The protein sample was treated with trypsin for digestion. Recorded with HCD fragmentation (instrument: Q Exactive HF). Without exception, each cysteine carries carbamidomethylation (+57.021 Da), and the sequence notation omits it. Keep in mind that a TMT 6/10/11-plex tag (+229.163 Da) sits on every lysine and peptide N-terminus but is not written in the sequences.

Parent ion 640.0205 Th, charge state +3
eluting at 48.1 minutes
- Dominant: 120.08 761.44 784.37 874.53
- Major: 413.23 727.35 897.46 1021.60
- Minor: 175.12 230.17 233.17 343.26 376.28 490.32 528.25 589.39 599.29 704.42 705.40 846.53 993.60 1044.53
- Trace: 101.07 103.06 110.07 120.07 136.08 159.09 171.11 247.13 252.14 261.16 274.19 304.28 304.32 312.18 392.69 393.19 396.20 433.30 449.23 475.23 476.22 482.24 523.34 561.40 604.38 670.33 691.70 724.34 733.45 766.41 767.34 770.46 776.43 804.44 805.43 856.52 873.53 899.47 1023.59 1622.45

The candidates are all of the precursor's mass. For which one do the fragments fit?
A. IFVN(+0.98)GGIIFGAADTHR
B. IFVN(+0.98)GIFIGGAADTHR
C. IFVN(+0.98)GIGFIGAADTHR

Option B: IFVN(+0.98)GIFIGGAADTHR.

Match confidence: confident, 99%
Assigned peaks:
m/z 110.07: H immonium
m/z 120.08: F immonium
m/z 171.11: int GI
m/z 175.12: y1
m/z 230.17: tag ion
m/z 233.17: int IF-CO
m/z 261.16: int IF
m/z 312.18: y2
m/z 343.26: b1
m/z 392.69: y8(2+)
m/z 396.20: y3-NH3
m/z 413.23: y3
m/z 449.23: y9(2+)
m/z 490.32: b2
m/z 528.25: y4
m/z 561.40: a3
m/z 589.39: b3
m/z 599.29: y5
m/z 670.33: y6
m/z 704.42: b4
m/z 727.35: y7
m/z 733.45: a5
m/z 761.44: b5
m/z 767.34: y8-NH3
m/z 784.37: y8
m/z 846.53: a6
m/z 856.52: b6-H2O
m/z 874.53: b6
m/z 897.46: y9
m/z 993.60: a7
m/z 1021.60: b7
m/z 1044.53: y10